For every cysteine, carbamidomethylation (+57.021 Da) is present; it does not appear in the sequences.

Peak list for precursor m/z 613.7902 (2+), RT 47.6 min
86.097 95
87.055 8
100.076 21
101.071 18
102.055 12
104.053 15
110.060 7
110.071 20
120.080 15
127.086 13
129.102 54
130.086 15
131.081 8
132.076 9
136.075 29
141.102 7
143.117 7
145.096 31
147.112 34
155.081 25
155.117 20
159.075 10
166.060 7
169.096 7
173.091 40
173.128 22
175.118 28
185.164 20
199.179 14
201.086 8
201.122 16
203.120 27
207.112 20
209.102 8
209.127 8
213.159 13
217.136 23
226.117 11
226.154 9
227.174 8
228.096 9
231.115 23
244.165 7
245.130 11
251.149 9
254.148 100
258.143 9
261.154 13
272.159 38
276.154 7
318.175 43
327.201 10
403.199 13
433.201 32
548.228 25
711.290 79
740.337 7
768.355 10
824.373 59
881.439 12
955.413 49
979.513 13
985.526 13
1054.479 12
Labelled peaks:
* 147.11 = y1 +K
* 261.15 = y2 +N
* 318.18 = y3 +G
* 433.20 = y4 +D
* 548.23 = y5 +D
* 711.29 = y6 +Y
* 824.37 = y7 +I
* 955.41 = y8 +M
* 1054.48 = y9 +V
* 173.09 = b2 +AT
* 272.16 = b3 +V
* 403.20 = b4 +M
* 129.10 = y1-H2O
* 130.09 = y1-NH3
* 155.08 = b2-H2O
* 254.15 = b3-H2O
* 145.10 = a2
* 244.17 = a3
* 173.13 = TV-CO internal
* 201.12 = TV internal
* 203.12 = VM-CO internal
* 217.14 = MI-CO internal
* 231.12 = VM internal
* 245.13 = MI internal
* 86.10 = immonium L/I
* 87.06 = immonium N
* 104.05 = immonium M
* 136.08 = immonium Y
First choice: ATVMIYDDGNK, 99%
Modified residues: none; Matched intensity: 69%; Bond coverage: 9 of 10; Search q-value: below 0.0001; Taxon: Sparus aurata; Observed mass: 1225.566 Da

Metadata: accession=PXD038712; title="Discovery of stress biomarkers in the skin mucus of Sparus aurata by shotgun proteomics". Organism of origin: Sparus aurata. Sample details: material: skin mucus; treatment: hypoxia. The peptides result from digestion with trypsin. Analysis was carried out on Q Exactive.